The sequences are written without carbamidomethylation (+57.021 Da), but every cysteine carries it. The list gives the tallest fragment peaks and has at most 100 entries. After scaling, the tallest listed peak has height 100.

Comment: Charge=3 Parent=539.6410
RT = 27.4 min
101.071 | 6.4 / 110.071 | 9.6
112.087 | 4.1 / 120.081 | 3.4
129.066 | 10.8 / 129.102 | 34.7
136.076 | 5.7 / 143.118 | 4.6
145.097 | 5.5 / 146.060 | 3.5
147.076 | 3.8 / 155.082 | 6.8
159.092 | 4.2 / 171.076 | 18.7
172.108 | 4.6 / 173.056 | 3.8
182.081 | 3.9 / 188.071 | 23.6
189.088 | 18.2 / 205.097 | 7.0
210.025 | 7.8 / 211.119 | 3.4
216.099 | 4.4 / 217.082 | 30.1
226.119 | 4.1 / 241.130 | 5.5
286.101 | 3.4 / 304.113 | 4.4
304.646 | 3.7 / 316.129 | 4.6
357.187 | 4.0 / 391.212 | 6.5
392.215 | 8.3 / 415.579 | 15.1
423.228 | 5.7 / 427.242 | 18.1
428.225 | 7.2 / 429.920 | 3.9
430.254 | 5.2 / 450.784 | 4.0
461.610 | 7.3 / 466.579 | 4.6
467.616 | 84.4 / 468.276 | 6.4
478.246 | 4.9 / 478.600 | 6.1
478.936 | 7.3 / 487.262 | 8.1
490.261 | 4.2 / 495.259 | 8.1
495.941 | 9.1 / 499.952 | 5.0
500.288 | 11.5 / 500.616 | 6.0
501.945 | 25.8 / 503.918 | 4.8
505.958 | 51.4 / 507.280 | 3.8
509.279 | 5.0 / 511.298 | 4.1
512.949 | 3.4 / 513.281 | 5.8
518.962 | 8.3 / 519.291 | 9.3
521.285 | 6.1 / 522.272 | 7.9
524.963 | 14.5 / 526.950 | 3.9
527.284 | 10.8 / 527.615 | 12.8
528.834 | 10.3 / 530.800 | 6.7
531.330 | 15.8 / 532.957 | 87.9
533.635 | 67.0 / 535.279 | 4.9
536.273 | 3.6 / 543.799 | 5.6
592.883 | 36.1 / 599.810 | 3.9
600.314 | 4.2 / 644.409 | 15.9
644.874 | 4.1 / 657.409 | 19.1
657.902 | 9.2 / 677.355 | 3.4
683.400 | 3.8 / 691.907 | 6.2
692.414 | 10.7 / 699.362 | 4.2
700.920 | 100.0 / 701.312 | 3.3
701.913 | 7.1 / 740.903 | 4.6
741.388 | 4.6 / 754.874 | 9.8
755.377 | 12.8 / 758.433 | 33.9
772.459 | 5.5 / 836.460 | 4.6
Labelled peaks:
mz,ion
531.330,y5+
644.409,y6+
772.459,y7+
450.784,y8++
528.834,y9++
592.883,y10++
657.409,y11++
700.920,y12++
467.616,y12+++
758.433,y13++
505.958,y13+++
217.082,b2+
304.113,b3+
423.228,b7++
487.262,b8++
543.799,b9++
691.907,y12-H2O++
692.414,y12-NH3++
286.101,b3-H2O+
478.246,b8-H2O++
535.279,b9-NH3++
189.088,a2+
533.635,p-H2O+++
101.071,imm. Q
112.087,imm. R-NH3
Assignment: TDSEKRKQISVRGL [confident]
Elemental formula: C67H121N23O23; Monoisotopic mass: 1615.9006 Da; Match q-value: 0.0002; Precursor neutral mass: 1615.901 Da; Order not fixed by the main ion series: S10-L14

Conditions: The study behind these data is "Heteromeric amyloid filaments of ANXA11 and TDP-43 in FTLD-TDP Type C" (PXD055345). This sample is of Homo sapiens origin. Experimental condition: material: prefrontal cortex, sarkosyl-insoluble filament extract; clinical group: FTLD-TDP type C; extract: sarkosyl-insoluble, chymotrypsin digest; fraction: 4. The proteins were cleaved with chymotrypsin. Mass spectrometer: Q Exactive Plus. Fragmentation method: HCD.